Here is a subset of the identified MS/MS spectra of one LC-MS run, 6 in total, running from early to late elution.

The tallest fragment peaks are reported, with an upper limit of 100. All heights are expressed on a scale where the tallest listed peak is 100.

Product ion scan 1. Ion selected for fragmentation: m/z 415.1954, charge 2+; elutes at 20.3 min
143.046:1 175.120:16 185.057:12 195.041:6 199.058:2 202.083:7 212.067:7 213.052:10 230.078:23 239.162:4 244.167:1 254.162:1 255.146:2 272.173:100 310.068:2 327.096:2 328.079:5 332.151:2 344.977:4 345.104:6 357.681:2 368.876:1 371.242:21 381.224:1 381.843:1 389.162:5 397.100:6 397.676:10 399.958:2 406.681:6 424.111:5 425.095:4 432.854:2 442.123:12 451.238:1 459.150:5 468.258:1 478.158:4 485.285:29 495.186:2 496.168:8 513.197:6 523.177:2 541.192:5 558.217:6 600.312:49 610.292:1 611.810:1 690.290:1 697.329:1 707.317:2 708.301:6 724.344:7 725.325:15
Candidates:
  DNDNVPR (confidence 99%)
PTMs: none
Bonds covered: 6 of 6
Neutral mass: 828.376 Da
Assignments: 175.120 = y1; 202.083 = a2; 212.067 = b2-H2O; 213.052 = b2-NH3; 230.078 = b2; 254.162 = y2-H2O; 255.146 = y2-NH3; 272.173 = y2; 327.096 = b3-H2O; 328.079 = b3-NH3; 345.104 = b3; 357.681 = y6++; 371.242 = y3; 406.681 = prec-NH3++; 442.123 = b4-NH3; 459.150 = b4; 468.258 = y4-NH3; 485.285 = y4; 541.192 = b5-NH3; 558.217 = b5; 600.312 = y5; 697.329 = y6-NH3

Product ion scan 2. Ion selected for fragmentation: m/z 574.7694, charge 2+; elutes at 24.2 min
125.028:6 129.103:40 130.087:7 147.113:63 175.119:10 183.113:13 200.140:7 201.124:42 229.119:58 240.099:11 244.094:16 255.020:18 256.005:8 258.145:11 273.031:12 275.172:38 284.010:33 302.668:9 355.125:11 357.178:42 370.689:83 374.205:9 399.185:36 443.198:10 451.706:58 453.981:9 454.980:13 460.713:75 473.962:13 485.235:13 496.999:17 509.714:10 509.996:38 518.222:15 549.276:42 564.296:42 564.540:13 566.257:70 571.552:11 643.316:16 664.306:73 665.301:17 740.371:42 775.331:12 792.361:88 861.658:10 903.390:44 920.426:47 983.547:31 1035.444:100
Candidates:
  LDQQDC(cam)IQ(deam)K (confidence 98%)
PTMs: carbamidomethylation on C6 and deamidation on Q8
Bonds covered: 6 of 8
Neutral mass: 1147.524 Da
Assignments: 129.103 = y1-H2O; 130.087 = y1-NH3; 147.113 = y1; 201.124 = a2; 229.119 = b2; 244.094 = DQ internal; 258.145 = y2-H2O; 357.178 = b3; 451.706 = y7-H2O++; 460.713 = y7++; 485.235 = b4; 509.714 = y8-NH3++; 518.222 = y8++; 549.276 = y4; 566.257 = prec-NH3++; 664.306 = y5; 775.331 = y6-NH3; 792.361 = y6; 903.390 = y7-NH3; 920.426 = y7; 1035.444 = y8

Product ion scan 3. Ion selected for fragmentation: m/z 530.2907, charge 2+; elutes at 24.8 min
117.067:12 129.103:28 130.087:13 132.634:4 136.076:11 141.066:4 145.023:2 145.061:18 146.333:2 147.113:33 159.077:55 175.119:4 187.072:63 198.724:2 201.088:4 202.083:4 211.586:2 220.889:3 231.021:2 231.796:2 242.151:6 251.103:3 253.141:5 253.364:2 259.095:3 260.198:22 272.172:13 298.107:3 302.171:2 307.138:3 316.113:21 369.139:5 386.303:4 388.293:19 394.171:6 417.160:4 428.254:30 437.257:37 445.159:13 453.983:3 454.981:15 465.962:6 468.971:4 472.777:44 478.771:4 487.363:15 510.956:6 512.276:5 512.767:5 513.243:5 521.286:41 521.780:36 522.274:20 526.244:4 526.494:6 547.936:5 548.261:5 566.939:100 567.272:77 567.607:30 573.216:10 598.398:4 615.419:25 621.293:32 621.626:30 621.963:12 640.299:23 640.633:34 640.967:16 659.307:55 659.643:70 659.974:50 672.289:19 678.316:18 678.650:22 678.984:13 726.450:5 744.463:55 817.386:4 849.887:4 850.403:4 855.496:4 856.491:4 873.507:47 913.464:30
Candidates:
  DAEEQVKLK (confidence 99%)
PTMs: none
Bonds covered: 8 of 8
Neutral mass: 1058.567 Da
Assignments: 129.103 = y1-H2O; 130.087 = y1-NH3; 147.113 = y1; 159.077 = a2; 187.072 = b2; 201.088 = AE internal; 259.095 = EE internal; 260.198 = y2; 298.107 = b3-H2O; 316.113 = b3; 388.293 = y3; 417.160 = a4; 428.254 = y7-H2O++; 437.257 = y7++; 445.159 = b4; 472.777 = y8++; 487.363 = y4; 521.286 = prec-H2O++; 521.780 = prec-NH3++; 573.216 = b5; 598.398 = y5-NH3; 615.419 = y5; 672.289 = b6; 726.450 = y6-H2O; 744.463 = y6; 855.496 = y7-H2O; 873.507 = y7; 913.464 = b8

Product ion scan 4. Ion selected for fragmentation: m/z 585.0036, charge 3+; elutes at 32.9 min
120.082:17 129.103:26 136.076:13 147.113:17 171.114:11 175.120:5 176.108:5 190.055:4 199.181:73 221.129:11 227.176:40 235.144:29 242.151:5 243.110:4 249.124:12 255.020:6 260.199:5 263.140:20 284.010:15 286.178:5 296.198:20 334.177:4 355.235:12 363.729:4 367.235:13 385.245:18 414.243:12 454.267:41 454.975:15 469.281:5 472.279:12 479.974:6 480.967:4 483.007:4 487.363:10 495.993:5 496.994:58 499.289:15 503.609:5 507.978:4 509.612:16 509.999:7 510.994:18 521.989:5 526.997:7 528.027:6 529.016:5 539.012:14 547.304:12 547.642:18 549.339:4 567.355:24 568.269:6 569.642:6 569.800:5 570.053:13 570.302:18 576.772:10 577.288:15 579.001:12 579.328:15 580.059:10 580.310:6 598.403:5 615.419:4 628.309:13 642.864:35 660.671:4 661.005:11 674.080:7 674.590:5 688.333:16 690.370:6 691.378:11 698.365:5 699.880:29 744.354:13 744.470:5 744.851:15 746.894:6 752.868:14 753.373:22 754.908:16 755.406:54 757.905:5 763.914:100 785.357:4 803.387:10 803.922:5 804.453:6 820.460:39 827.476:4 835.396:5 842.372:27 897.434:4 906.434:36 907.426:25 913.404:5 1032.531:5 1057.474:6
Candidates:
  LLQNPKDAEEQVKLK (confidence 99%)
PTMs: none
Bonds covered: 9 of 14
Neutral mass: 1751.989 Da
Assignments: 129.103 = y1-H2O; 147.113 = y1; 199.181 = a2; 227.176 = b2; 260.199 = y2; 355.235 = b3; 363.729 = y6-H2O++; 469.281 = b4; 487.363 = y4; 509.612 = y13+++; 547.304 = y14+++; 547.642 = y14+++ iso1; 569.800 = b10++; 579.001 = prec-H2O+++; 579.328 = prec-NH3+++; 598.403 = y5-NH3; 615.419 = y5; 642.864 = y11++; 691.378 = y12-NH3++; 699.880 = y12++; 744.470 = y6; 754.908 = y13-H2O++; 755.406 = y13-NH3++; 763.914 = y13++; 820.460 = y14++

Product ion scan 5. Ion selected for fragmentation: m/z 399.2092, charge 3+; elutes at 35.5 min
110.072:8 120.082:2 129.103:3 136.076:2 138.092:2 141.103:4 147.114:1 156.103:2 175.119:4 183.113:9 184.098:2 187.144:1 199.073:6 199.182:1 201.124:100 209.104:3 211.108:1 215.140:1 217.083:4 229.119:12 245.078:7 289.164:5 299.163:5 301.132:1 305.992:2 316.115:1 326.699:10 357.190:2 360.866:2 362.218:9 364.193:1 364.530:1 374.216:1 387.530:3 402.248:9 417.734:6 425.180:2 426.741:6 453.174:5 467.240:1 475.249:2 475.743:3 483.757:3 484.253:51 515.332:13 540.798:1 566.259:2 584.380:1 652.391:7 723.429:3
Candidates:
  DLDQ(deam)AHLLNR (confidence 99%)
PTMs: deamidation on Q4
Bonds covered: 9 of 9
Neutral mass: 1194.606 Da
Assignments: 110.072 = H immonium; 175.119 = y1; 201.124 = a2; 209.104 = AH internal; 211.108 = b2-H2O; 217.083 = DQ(deam)-CO internal; 229.119 = b2; 245.078 = DQ(deam) internal; 289.164 = y2; 316.115 = DQ(deam)A internal; 326.699 = y5++; 360.866 = y9+++; 362.218 = y6++; 402.248 = y3; 426.741 = y7++; 453.174 = DQ(deam)AH internal; 475.249 = y8-H2O++; 475.743 = y8-NH3++; 484.253 = y8++; 515.332 = y4; 540.798 = y9++; 652.391 = y5; 723.429 = y6

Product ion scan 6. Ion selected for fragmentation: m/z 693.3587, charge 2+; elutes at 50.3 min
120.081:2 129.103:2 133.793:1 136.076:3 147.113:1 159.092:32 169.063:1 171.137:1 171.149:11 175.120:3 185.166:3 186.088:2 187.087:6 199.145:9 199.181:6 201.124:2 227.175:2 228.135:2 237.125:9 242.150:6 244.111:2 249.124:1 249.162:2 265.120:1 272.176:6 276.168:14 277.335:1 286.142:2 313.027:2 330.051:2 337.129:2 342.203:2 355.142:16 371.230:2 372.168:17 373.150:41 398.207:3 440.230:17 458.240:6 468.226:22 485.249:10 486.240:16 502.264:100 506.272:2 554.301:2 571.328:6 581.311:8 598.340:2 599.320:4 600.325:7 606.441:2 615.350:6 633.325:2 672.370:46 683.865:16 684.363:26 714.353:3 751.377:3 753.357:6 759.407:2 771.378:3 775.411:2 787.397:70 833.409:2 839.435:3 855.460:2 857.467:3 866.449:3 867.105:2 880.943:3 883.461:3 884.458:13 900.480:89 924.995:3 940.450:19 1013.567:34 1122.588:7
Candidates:
  Q(deam)GWILDGIPETR (confidence 99%)
PTMs: deamidation on Q1
Bonds covered: 9 of 11
Neutral mass: 1384.703 Da
Assignments: 159.092 = W immonium; 169.063 = b2-H2O; 175.120 = y1; 199.181 = IL-CO internal; 227.175 = IL internal; 244.111 = GW internal; 276.168 = y2; 286.142 = LDG internal; 342.203 = ILD internal; 355.142 = b3-H2O; 373.150 = b3; 458.240 = a4; 468.226 = b4-H2O; 486.240 = b4; 502.264 = y4; 571.328 = a5; 581.311 = b5-H2O; 599.320 = b5; 600.325 = y10++; 615.350 = y5; 672.370 = y6; 684.363 = prec-H2O++; 714.353 = b6; 753.357 = b7-H2O; 771.378 = b7; 787.397 = y7; 866.449 = b8-H2O; 883.461 = y8-NH3; 884.458 = b8; 900.480 = y8; 1013.567 = y9

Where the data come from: The sample was taken from Homo sapiens. Digestion of the proteins employed trypsin. The spectra were recorded with HCD fragmentation.